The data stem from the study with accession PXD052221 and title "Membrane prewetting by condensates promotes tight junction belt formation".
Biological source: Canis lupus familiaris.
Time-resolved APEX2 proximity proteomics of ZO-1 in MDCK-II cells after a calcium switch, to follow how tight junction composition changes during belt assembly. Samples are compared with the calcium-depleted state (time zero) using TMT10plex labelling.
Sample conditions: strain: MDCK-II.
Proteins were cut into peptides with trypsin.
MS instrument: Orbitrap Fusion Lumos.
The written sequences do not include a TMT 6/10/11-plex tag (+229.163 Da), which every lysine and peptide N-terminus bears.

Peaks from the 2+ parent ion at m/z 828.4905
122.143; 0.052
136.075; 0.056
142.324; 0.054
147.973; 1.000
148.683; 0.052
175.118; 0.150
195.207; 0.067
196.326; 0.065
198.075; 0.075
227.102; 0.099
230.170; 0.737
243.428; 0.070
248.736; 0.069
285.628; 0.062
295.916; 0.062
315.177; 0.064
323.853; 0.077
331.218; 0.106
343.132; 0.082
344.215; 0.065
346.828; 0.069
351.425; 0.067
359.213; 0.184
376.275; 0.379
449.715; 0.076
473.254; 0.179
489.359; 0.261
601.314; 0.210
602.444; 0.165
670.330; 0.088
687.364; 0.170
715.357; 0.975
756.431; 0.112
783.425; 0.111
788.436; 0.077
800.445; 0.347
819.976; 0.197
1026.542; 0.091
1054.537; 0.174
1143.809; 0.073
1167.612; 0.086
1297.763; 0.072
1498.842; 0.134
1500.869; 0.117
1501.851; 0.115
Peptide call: ENQNIPEILK (99%)
PTMs: only the fixed ones
Error: +0.3 ppm
Explained intensity: 53%
Residues the ladder does not order: I5-E7
Peak labels: y1 376.275; y2 489.359; y3 602.444; y9 1297.763; b1 359.213; b2 473.254; b3 601.314; b4 715.357; b7 1054.537; b8 1167.612; a1 331.218; a4 687.364; a7 1026.542; prec-NH3^2+ 819.976; whole tag 230.170